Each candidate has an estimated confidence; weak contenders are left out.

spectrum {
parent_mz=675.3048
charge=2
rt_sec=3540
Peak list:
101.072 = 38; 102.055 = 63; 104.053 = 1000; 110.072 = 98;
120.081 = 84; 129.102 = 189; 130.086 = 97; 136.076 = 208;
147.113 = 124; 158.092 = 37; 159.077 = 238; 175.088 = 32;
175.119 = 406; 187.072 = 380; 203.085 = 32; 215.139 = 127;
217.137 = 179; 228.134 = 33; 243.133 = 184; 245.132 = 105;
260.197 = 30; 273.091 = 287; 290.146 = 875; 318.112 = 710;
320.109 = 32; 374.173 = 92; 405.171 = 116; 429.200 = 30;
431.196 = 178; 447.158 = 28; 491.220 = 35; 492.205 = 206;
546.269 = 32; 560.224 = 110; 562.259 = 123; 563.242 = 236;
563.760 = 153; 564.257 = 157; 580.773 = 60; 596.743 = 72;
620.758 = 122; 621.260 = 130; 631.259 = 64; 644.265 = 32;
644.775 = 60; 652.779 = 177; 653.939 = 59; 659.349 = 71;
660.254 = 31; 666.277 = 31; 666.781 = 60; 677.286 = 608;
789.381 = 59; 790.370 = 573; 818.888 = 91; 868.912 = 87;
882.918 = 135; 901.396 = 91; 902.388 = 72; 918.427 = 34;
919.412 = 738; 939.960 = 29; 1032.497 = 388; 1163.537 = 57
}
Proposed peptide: DAMLELNASN[Deamidated]DR
How sure: 99%
Modified residues: deamidation on N10 | Molecular formula: C53H88N16O23S | Calculated monoisotopic mass: 1348.5929 Da | Error: +1.6 ppm | Bond coverage: 10 of 11 | From protein: Replication factor C subunit 2 (RFC2, P35250) | Residues: 100-111 | Taxon: Homo sapiens | Observed mass: 1348.595 Da | Stretches of unproven order: D1-A2
Peak labels:
175.119  y1
290.146  y2
405.171  y3
492.205  y4
563.242  y5
677.286  y6
790.370  y7
919.412  y8
1032.497  y9
1163.537  y10
187.072  b2
318.112  b3
431.196  b4
158.092  y1-NH3
660.254  y6-NH3
901.396  y8-H2O
902.388  y8-NH3
159.077  a2
175.088  AM-CO internal
203.085  AM internal
215.139  LE-CO internal
217.137  ML-CO internal
228.134  LN internal
243.133  LE internal
245.132  ML internal
374.173  MLE internal
102.055  imm(E)
104.053  imm(M)

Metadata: Sample species: Homo sapiens. Sample conditions: method: label-free. Enzyme: trypsin. Fragmentation = HCD.